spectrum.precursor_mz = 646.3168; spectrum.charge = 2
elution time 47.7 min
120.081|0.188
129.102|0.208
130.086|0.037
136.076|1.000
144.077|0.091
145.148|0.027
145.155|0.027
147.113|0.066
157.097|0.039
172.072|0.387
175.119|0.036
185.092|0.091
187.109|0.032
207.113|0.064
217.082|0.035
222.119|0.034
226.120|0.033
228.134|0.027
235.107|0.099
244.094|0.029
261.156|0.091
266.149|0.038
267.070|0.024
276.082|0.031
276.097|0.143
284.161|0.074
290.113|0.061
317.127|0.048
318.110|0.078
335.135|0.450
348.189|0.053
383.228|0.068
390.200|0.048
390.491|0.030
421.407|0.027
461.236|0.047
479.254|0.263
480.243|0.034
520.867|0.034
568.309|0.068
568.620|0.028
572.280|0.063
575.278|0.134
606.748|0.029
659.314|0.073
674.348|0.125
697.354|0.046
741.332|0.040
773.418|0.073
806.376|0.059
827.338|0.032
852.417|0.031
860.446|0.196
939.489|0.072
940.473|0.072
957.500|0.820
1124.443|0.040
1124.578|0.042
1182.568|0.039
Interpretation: NGYPSVVNAENK
Posterior probability: 99%
Also possible: none found
Modifications: none
Chemical formula: C55H86N16O20
Theoretical neutral mass: 1290.6204 Da
Share of listed intensity explained: 76%
Bonds covered: 10 of 11
Residues the ladder does not order: N1-G2
Fragment ions: [(136.076, "immonium Y"), (957.500, "y9"), (335.135, "b3"), (172.072, "b2"), (479.254, "y9++"), (129.102, "y1-H2O"), (860.446, "y8"), (575.278, "y5"), (674.348, "y6"), (261.156, "y2"), (185.092, "int PS"), (144.077, "a2"), (318.110, "b3-NH3"), (284.161, "int PSV"), (773.418, "y7"), (940.473, "y9-NH3"), (939.489, "y9-H2O"), (568.309, "int PSVVNA"), (383.228, "int PSVV"), (147.113, "y1"), (317.127, "b3-H2O"), (390.200, "y3"), (461.236, "y4"), (157.097, "int PS-CO"), (266.149, "int PSV-H2O"), (130.086, "y1-NH3"), (187.109, "int SV"), (244.094, "int EN")]

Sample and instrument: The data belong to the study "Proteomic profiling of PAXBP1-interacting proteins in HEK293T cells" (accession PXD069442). Species of origin: Homo sapiens. Experimental condition: strain: HEK293T; material: cells; extract: in-gel tryptic digest of gel slices. The protease here was trypsin. Fragmentation was carried out by HCD, with Orbitrap Fusion as the instrument.